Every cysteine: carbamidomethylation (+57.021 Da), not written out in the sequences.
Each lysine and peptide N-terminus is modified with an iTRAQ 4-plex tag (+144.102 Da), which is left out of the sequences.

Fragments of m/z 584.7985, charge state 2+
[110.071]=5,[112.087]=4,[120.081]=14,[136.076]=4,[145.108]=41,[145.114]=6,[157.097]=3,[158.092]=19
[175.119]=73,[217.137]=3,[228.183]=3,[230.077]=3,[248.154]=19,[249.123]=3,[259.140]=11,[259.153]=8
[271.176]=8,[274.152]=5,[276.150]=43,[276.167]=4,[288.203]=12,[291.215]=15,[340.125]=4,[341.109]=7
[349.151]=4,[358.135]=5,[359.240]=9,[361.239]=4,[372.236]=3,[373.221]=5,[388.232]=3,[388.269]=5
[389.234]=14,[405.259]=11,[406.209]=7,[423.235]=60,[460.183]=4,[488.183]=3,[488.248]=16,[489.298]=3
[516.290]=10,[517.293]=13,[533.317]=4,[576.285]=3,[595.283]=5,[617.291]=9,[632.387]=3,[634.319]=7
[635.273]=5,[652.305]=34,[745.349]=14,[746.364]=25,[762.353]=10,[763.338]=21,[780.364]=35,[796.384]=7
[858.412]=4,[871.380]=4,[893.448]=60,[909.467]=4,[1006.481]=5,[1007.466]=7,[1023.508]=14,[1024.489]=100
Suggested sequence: MIQGGDFTR
Certainty: 99%
Elemental formula: C47[13C]3H81N14[15N]O15S; Monoisotopic mass: 1167.5828 Da; Error: -0.3 ppm; Share of listed intensity explained: 54%; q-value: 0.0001; Protein's organism: Mus musculus; Measured neutral mass: 1167.582 Da; Peptide ends: one end was not made by the enzyme
Assignments:
[110.071]=5 (none),[112.087]=4 (Imm-R-NH3),[120.081]=14 (Imm-F),[136.076]=4 (none),[145.108]=41 (whole tag),[145.114]=6 (none),[157.097]=3 (none),[158.092]=19 (y1-NH3)
[175.119]=73 (y1),[217.137]=3 (none),[228.183]=3 (none),[230.077]=3 (int. GGD),[248.154]=19 (a1),[249.123]=3 (int. FT),[259.140]=11 (y2-NH3),[259.153]=8 (none)
[271.176]=8 (none),[274.152]=5 (none),[276.150]=43 (b1),[276.167]=4 (y2),[288.203]=12 (none),[291.215]=15 (none),[340.125]=4 (none),[341.109]=7 (none)
[349.151]=4 (none),[358.135]=5 (int. QGGD),[359.240]=9 (none),[361.239]=4 (a2),[372.236]=3 (none),[373.221]=5 (none),[388.232]=3 (none),[388.269]=5 (none)
[389.234]=14 (b2),[405.259]=11 (none),[406.209]=7 (y3-NH3),[423.235]=60 (y3),[460.183]=4 (none),[488.183]=3 (none),[488.248]=16 (none),[489.298]=3 (a3)
[516.290]=10 (none),[517.293]=13 (b3),[533.317]=4 (none),[576.285]=3 (p-NH3²⁺),[595.283]=5 (y5),[617.291]=9 (none),[632.387]=3 (none),[634.319]=7 (none)
[635.273]=5 (y6-NH3),[652.305]=34 (y6),[745.349]=14 (none),[746.364]=25 (b6),[762.353]=10 (y7-H2O),[763.338]=21 (y7-NH3),[780.364]=35 (y7),[796.384]=7 (none)
[858.412]=4 (none),[871.380]=4 (none),[893.448]=60 (none),[909.467]=4 (none),[1006.481]=5 (none),[1007.466]=7 (none),[1023.508]=14 (none),[1024.489]=100 (none)

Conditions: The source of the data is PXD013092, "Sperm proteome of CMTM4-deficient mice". Species sampled: Mus musculus. Conditions of this sample: material: sperm; itraq mix: Cmtm4 knockout and wild type. Peptides were generated by digestion with trypsin. Instrument for these spectra: Q Exactive.